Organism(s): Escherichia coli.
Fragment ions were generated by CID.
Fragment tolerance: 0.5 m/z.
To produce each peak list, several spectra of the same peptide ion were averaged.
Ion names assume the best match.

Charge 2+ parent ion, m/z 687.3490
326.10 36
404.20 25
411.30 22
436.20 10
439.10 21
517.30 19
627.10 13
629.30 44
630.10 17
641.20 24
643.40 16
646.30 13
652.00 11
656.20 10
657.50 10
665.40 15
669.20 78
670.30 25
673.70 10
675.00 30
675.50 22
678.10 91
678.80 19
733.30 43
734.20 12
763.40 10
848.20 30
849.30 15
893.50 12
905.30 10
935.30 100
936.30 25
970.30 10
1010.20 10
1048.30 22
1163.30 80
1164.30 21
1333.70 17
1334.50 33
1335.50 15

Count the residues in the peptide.
Number of residues: 12.

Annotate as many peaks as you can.
y(3)+ (404.20); y(4)+ (517.30); y(5)+ (646.30); y(6)+ (733.30); y(7)+ (848.20); y(8)+ (935.30); y(9)+ (1048.30); y(10)+ (1163.30); b(3)+ (326.10); b(4)+ (439.10); b(6)+ (641.20); b(9)+ (970.30); prec-H2O++ (678.10); y(6)+ M+1 (734.20); y(7)+ M+1 (849.30); y(8)+ M+1 (936.30); y(10)+ M+1 (1164.30)

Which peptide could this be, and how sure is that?
PIDISDSELTQR
Match confidence: 0.99

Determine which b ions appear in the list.
b3, b4, b6 and b9.

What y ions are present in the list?
y3, y4, y5, y6, y7, y8, y9 and y10.